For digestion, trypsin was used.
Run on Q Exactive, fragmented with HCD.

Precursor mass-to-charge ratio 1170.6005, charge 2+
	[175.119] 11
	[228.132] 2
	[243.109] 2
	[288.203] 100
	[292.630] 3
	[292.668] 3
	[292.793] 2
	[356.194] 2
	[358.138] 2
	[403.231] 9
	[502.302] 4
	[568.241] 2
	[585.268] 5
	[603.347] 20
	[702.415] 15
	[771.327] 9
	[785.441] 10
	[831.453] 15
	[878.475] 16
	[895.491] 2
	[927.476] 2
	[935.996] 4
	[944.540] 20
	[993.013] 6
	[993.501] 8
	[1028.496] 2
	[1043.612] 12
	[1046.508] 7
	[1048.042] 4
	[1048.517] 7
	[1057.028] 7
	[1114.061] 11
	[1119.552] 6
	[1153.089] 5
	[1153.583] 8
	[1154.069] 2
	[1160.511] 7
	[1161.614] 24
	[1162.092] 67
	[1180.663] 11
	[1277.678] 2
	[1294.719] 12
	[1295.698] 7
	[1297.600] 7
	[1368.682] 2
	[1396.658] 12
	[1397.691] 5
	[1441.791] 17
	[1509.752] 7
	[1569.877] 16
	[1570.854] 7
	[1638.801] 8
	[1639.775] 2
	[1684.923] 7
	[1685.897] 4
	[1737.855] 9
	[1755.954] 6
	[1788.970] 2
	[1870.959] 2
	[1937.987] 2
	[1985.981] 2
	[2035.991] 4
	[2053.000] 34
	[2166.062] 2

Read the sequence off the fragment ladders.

In neutral form, the 2+ precursor at m/z 1170.6005 has a mass of 2339.186 Da.

y ions read from the C-terminal end; the starting point is water plus a proton (19.018):
y1 175.119: +156.101 = R
y2 288.203: +113.084 = L/I
y3 403.231: +115.028 = D
y4 502.302: +99.071 = V
y5 603.347: +101.045 = T
y6 702.415: +99.068 = V
y7 831.453: +129.038 = E
y8 944.540: +113.087 = L/I
y9 1043.612: +99.072 = V
y10 1180.663: +137.051 = H
y11 1294.719: +114.056 = N
y12 1441.791: +147.072 = F
y13 1569.877: +128.086 = K
y14 1684.923: +115.046 = D
y15 1755.954: +71.031 = A
Step from the final y ion to the whole peptide (MH+): 584.24 = a gap (residues unknown)

b series | from N-terminus | start H+ (1.007):
b2 228.132: +227.125 = possibly A + R, or L/I + N, or Q + V
b3 356.194: +128.062 = Q
b5 585.268: +229.074 = possibly D + N
b7 771.327: +186.059 = possibly A + D, or E + G
b9 1046.508: +275.181 = possibly F + K
b11 1297.600: +251.092 = possibly H + N
b12 1396.658: +99.058 = V
b13 1509.752: +113.094 = L/I
b14 1638.801: +129.049 = E
b15 1737.855: +99.054 = V
b17 1937.987: +200.132 = possibly L/I + S, or T + V
b18 2053.000: +115.013 = D
Subtract the last b ion from the whole peptide (MH+, less water): 269.18 = possibly L/I + R

These steps get as far as <gap 227.125>Q<gap 229.074>ADKFNHVLEVTVDLR, leaving the gaps open. L is written for L/I.

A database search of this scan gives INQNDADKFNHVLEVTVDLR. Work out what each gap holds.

227.125 Da is IN, whose residues add up to 227.127.
229.074 Da is ND, whose residues add up to 229.070.
Total: 2339.187 Da calculated, 2339.186 Da from the precursor.

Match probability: 0.99
Ions assigned:
| m/z | ion |
|---|---|
| 175.119 | y1+ |
| 228.132 | b2+ |
| 243.109 | internal NQ |
| 288.203 | y2+ |
| 356.194 | b3+ |
| 358.138 | internal QND |
| 403.231 | y3+ |
| 502.302 | y4+ |
| 568.241 | b5-NH3+ |
| 585.268 | b5+ |
| 603.347 | y5+ |
| 702.415 | y6+ |
| 771.327 | b7+ |
| 785.441 | y13++ |
| 831.453 | y7+ |
| 878.475 | y15++ |
| 927.476 | y16-NH3++ |
| 935.996 | y16++ |
| 944.540 | y8+ |
| 993.013 | y17++ |
| 1028.496 | b9-H2O+ |
| 1043.612 | y9+ |
| 1046.508 | b9+ |
| 1048.042 | y18-H2O++ |
| 1048.517 | y18-NH3++ |
| 1057.028 | y18++ |
| 1114.061 | y19++ |
| 1160.511 | b10+ |
| 1161.614 | precursor-H2O++ |
| 1162.092 | precursor-NH3++ |
| 1180.663 | y10+ |
| 1277.678 | y11-NH3+ |
| 1294.719 | y11+ |
| 1297.600 | b11+ |
| 1396.658 | b12+ |
| 1441.791 | y12+ |
| 1509.752 | b13+ |
| 1569.877 | y13+ |
| 1638.801 | b14+ |
| 1684.923 | y14+ |
| 1737.855 | b15+ |
| 1755.954 | y15+ |
| 1870.959 | y16+ |
| 1937.987 | b17+ |
| 2035.991 | b18-NH3+ |
| 2053.000 | b18+ |
| 2166.062 | b19+ |